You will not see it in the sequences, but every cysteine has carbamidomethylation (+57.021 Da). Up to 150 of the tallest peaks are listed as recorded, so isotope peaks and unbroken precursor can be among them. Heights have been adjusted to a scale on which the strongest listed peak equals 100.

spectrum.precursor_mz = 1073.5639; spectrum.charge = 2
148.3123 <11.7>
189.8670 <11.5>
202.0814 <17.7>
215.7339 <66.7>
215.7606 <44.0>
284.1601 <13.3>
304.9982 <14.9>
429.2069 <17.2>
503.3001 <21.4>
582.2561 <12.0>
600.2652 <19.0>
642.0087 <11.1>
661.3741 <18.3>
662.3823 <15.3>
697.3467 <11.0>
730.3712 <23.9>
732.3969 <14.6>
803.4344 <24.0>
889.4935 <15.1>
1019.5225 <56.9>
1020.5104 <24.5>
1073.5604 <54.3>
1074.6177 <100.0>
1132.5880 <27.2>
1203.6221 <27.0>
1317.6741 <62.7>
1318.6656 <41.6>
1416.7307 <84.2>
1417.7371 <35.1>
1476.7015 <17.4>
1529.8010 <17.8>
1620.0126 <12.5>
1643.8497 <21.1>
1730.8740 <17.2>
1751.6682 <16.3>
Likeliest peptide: TSLNSNIVNAISEAASAWGIK (0.99)
Mods: none
Molecular formula: C93H152N26O32
Calculated monoisotopic mass: 2145.1066 Da
Mass error: +3.1 ppm
Bond coverage: 11 of 20
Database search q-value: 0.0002
Precursor neutral mass: 2145.113 Da
Residues whose order the peaks leave open: T1-N4, S5-N6, S12-E13, S16-A17, W18-K21
Labelled peaks: 503.3001 y4+ | 661.3741 y6+ | 732.3969 y7+ | 803.4344 y8+ | 1019.5225 y10+ | 1132.5880 y11+ | 1203.6221 y12+ | 1317.6741 y13+ | 1416.7307 y14+ | 1529.8010 y15+ | 1730.8740 y17+ | 730.3712 b7+ | 1643.8497 b17+ | 284.1601 b3-H2O+ | 600.2652 b6-NH3+ | 1073.5604 parent++ | 202.0814 internal NS | 429.2069 internal LNSN | 662.3823 y6+ M+1 | 1417.7371 y14+ M+1

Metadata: The protease here was trypsin. Mass spectrometer Q Exactive HF-X, fragmentation HCD.